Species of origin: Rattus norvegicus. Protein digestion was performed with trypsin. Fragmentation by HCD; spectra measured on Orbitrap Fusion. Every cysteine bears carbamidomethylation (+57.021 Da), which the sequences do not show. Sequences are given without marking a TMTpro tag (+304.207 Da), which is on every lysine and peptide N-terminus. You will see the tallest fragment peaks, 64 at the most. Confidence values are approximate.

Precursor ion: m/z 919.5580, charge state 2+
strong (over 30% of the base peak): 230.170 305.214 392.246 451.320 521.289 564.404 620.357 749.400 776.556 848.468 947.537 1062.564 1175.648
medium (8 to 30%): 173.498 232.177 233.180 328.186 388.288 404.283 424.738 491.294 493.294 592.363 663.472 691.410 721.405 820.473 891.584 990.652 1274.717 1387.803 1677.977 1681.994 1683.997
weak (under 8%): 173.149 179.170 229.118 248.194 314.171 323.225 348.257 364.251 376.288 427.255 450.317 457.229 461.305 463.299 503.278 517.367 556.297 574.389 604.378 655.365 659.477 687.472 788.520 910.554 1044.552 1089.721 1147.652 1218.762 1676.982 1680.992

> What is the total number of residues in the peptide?
The peptide is 11 residues long.

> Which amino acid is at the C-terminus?
Residue: lysine (K).

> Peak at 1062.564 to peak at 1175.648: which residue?
The gap comes to 113.084. The residue that fits is leucine or isoleucine (L/I), residue mass 113.084.

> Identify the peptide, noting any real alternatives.
SEVEVVDLVLK, firm, 99%

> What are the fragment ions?
int EV = 229.12, whole tag = 305.21, int VVD = 314.17, int VEV = 328.19, a1 = 364.25, b1 = 392.25, int VEVV = 427.26, y1 = 451.32, int EVEV = 457.23, a2 = 493.29, b2-H2O = 503.28, b2 = 521.29, y2 = 564.40, a3 = 592.36, b3 = 620.36, y3 = 663.47, a4 = 721.41, b4 = 749.40, y4 = 776.56, a5 = 820.47, b5 = 848.47, y5 = 891.58, precursor-H2O++ = 910.55, b6 = 947.54, y6 = 990.65, b7-H2O = 1044.55, b7 = 1062.56, y7 = 1089.72, a8 = 1147.65, b8 = 1175.65, y8 = 1218.76, b9 = 1274.72, b10 = 1387.80

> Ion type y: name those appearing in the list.
y1, y2, y3, y4, y5, y6, y7 and y8.

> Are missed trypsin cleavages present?
None present.

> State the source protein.
DENN domain containing 6B (Dennd6b, D3ZAE3), residues 530 to 540.